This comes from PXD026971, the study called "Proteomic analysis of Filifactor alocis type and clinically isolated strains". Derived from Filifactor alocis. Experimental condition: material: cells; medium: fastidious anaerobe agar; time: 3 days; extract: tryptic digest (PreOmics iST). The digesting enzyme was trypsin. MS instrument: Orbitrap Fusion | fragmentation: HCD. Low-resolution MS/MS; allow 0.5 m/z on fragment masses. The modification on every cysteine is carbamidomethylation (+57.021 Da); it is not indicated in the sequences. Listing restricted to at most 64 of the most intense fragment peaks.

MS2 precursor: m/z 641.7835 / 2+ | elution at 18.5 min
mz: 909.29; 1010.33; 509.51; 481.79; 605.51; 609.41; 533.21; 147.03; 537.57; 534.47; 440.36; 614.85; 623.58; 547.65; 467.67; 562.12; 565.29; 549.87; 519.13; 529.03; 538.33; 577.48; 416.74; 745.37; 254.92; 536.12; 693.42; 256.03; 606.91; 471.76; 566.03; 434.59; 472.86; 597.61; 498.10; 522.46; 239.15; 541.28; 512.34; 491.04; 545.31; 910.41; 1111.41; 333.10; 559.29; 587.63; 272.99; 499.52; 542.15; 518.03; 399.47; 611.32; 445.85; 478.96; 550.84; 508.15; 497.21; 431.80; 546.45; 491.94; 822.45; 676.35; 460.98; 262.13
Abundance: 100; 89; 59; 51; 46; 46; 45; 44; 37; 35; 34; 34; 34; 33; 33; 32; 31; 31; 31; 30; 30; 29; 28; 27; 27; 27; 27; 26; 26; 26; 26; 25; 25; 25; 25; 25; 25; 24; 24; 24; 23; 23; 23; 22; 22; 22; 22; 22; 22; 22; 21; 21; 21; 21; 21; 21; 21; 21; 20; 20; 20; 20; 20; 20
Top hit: NGTTSEQMTADK
Confidence in the match: secure, 99%
Cleavages seen: 9 of 11
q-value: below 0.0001
Protein match: Pyridine nucleotide-disulfide oxidoreductase (HMPREF0389_00598, D6GPH8)
Residues the ladder does not order: N1-G2, M8-T9
Fragment assignments: 147.03 = y1, 254.92 = b3-H2O, 262.13 = y2, 272.99 = b3, 333.10 = y3, 460.98 = b5, 565.29 = y5, 693.42 = y6, 822.45 = y7, 909.29 = y8, 910.41 = y8 isotope, 1010.33 = y9, 1111.41 = y10